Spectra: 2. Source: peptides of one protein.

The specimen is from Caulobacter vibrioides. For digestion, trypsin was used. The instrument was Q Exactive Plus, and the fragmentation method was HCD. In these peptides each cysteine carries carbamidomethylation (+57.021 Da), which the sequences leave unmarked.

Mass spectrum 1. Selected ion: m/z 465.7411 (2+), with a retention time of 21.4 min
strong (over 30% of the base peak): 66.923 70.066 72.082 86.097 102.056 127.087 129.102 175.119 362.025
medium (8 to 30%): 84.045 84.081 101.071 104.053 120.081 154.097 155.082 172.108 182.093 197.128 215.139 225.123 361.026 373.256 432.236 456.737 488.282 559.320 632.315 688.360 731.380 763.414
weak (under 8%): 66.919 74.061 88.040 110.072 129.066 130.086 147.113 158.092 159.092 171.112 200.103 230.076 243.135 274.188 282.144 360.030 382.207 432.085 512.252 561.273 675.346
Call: QAVAEAWR (0.99)
Peak labels: 72.082 [immonium V] | 84.045 [immonium E-H2O] | 101.071 [a1] | 102.056 [immonium E] | 158.092 [y1-NH3] | 159.092 [immonium W] | 172.108 [a2] | 175.119 [y1] | 182.093 [b2-H2O] | 200.103 [b2] | 282.144 [b3-NH3] | 432.236 [y3] | 456.737 [parent-H2O 2+] | 561.273 [y4] | 632.315 [y5] | 731.380 [y6]

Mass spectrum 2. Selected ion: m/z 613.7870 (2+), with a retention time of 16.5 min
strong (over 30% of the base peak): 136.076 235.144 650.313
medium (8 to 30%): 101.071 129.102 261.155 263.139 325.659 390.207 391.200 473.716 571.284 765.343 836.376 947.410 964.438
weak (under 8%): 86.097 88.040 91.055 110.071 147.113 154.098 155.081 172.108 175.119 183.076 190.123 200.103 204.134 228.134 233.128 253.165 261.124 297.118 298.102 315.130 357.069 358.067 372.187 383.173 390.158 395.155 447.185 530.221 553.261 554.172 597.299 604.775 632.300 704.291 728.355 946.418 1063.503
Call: YVQADPYEGGK (0.99)
Peak labels: 88.040 [immonium D] | 101.071 [immonium Q] | 129.102 [y1-H2O] | 136.076 [immonium Y] | 147.113 [y1] | 172.108 [int(QA-CO)] | 200.103 [int(QA)] | 204.134 [y2] | 228.134 [int(VQ)] | 233.128 [int(PY-CO)] | 235.144 [a2] | 261.124 [int(PY)] | 261.155 [y3] | 263.139 [b2] | 315.130 [int(QAD)] | 325.659 [y6 2+] | 372.187 [y4-H2O] | 383.173 [y7 2+] | 391.200 [b3] | 447.185 [int(ADPY)] | 473.716 [y9-H2O 2+] | 553.261 [y5] | 604.775 [parent-H2O 2+] | 632.300 [y6-H2O] | 650.313 [y6] | 765.343 [y7] | 836.376 [y8] | 946.418 [y9-H2O] | 947.410 [y9-NH3] | 964.438 [y9] | 1063.503 [y10]

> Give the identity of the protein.
Phosphoribosylformylglycinamidine synthase subunit PurL (purL, Q9A5F0).

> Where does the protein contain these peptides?
YVQADPYEGGK (466-476), QAVAEAWR (477-484).

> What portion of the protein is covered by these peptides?
Sequence coverage is 3% (19 of 739 residues).